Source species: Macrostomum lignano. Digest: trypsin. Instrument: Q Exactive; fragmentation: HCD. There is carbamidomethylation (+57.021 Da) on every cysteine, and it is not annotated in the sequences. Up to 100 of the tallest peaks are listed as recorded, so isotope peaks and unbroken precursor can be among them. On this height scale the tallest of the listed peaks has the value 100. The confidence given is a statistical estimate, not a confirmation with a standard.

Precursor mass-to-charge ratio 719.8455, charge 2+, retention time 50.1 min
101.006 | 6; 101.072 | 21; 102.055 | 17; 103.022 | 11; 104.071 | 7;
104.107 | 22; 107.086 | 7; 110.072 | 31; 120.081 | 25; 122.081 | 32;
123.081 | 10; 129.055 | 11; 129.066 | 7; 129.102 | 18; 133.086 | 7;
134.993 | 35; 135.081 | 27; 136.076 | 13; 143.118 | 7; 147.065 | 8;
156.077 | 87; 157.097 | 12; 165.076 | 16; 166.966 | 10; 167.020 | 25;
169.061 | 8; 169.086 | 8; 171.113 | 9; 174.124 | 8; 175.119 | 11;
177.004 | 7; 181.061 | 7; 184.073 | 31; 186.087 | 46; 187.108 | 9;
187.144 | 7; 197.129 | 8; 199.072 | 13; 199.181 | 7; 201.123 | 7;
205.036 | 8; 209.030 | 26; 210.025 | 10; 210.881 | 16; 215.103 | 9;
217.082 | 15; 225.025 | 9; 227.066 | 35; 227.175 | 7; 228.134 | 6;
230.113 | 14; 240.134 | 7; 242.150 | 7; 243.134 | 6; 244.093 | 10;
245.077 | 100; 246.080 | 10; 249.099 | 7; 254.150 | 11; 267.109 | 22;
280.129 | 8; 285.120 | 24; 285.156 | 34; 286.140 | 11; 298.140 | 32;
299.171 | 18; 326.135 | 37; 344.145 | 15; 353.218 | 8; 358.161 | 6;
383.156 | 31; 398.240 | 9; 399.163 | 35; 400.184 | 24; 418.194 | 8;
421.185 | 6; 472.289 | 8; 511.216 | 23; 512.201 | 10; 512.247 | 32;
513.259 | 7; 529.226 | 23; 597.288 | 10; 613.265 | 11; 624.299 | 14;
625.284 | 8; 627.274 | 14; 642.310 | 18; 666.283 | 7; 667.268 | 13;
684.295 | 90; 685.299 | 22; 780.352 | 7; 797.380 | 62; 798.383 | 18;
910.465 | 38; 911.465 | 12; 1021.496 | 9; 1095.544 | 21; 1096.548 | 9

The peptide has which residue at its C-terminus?
H = histidine.

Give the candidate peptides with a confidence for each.
EDVGQLLGDLNEH
Posterior probability: 99%

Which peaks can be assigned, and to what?
156.077 → y1
285.120 → y2
399.163 → y3
512.247 → y4
627.274 → y5
684.295 → y6
797.380 → y7
910.465 → y8
1095.544 → y10
245.077 → b2
344.145 → b3
529.226 → b5
642.310 → b6
267.109 → y2-H2O
666.283 → y6-H2O
667.268 → y6-NH3
780.352 → y7-NH3
1021.496 → y9-NH3
227.066 → b2-H2O
326.135 → b3-H2O
383.156 → b4-H2O
511.216 → b5-H2O
512.201 → b5-NH3
624.299 → b6-H2O
625.284 → b6-NH3
102.055 → a1
217.082 → a2
129.102 → int. VG-CO
143.118 → int. LG-CO
157.097 → int. VG
171.113 → int. LG
186.087 → int. GQ
187.108 → int. DV-CO
199.181 → int. LL-CO
215.103 → int. DV
227.175 → int. LL
228.134 → int. LN
242.150 → int. QL
244.093 → int. NE
285.156 → int. VGQ
286.140 → int. LGD
299.171 → int. GQL
398.240 → int. VGQL
400.184 → int. DVGQ
101.072 → Q immonium
110.072 → H immonium
246.080 → b2 isotope
685.299 → y6 isotope
798.383 → y7 isotope
911.465 → y8 isotope
1096.548 → y10 isotope

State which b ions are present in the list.
b2, b3, b5 and b6.

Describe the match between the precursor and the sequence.
The theoretical value, m/z 719.8441, yields a relative error of +2.0 ppm.